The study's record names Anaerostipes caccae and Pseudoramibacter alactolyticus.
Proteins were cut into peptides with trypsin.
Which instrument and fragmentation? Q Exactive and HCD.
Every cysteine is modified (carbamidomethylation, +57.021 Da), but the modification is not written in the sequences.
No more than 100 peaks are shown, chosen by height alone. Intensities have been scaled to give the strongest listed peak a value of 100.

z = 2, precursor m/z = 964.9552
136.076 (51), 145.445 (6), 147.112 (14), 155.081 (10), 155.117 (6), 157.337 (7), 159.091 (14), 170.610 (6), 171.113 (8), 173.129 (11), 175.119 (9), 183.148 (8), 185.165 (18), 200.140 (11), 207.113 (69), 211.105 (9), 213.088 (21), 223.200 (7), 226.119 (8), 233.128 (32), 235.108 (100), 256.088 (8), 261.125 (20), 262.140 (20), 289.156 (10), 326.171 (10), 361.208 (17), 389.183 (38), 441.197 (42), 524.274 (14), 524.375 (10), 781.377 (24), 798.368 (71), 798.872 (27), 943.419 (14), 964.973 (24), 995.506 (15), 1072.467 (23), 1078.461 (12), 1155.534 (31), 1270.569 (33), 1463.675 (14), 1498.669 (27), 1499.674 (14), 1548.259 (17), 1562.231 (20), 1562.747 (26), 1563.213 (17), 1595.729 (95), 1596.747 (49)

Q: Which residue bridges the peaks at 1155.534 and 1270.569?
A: Observed difference: 115.035. Matching residue: aspartate (D). Residue mass: 115.027.

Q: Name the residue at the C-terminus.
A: That is lysine (K).

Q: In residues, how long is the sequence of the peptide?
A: Peptide length = 16 residues.

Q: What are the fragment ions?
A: 147.112 -> y1 | 262.140 -> y2 | 361.208 -> y3 | 524.274 -> y4 | 781.377 -> y6 | 995.506 -> y8 | 1155.534 -> y9 | 1270.569 -> y10 | 1498.669 -> y12 | 1595.729 -> y13 | 798.368 -> y13(2+) | 235.108 -> b2 | 207.113 -> a2 | 213.088 -> PD internal | 326.171 -> PDL internal | 441.197 -> PDLD internal | 136.076 -> immonium Y | 798.872 -> y13(2+) 13C | 1499.674 -> y12 13C

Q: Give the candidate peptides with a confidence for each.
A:
1) AYVPDLDCTIQEYVDK | secure, 99%

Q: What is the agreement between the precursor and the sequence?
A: Against the calculated m/z of 964.9509, the error is +4.4 ppm.

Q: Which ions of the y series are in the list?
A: y1, y2, y3, y4, y6, y8, y9, y10, y12 and y13.

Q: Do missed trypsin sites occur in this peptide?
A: None were missed.